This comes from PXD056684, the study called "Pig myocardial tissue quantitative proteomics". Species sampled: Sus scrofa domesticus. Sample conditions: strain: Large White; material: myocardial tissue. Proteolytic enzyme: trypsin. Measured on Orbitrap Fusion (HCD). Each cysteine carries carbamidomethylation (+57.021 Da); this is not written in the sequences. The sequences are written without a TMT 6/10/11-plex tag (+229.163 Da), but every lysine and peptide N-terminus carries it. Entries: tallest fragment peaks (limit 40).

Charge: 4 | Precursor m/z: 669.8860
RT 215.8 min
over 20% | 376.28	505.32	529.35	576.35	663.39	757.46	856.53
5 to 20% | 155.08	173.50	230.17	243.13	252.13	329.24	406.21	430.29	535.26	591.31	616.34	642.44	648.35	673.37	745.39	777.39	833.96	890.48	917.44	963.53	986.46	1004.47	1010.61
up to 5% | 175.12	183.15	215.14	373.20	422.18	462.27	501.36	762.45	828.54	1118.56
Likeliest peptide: VTVLDVPGPPGPIEISNVSAEK
Match confidence: 0.99
PTMs: only the fixed ones; Formula: C115[13C]8H204N26[15N]2O37; Backbone bonds with an ion: 13 of 21; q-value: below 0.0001; Neutral mass: 2675.515 Da; Order not shown by the fragments: P7-G8, P9-I15, S16-N17
Annotated peaks:
y1	376.28
y2	505.32
y3	576.35
y4	663.39
y5	762.45
y7	963.53
y14++	833.96
b1	329.24
b2	430.29
b3	529.35
b4	642.44
b5	757.46
b6	856.53
b8	1010.61
a3	501.36
a6	828.54
internal PG	155.08
internal IE-CO	215.14
internal IE	243.13
internal PGP	252.13
internal PGPPG	406.21
internal PPGPI	462.27
internal PPGPIE	591.31
tag ion	230.17
Likely interfering peptide: GLGTDEDSLIEIICSR, charge 3, m/z 669.68; its peaks: y1 175.12, y3 422.18, y4 535.26, y5 648.35, b5 673.37, y6 777.39, y7 890.48, b7 917.44, b8 1004.47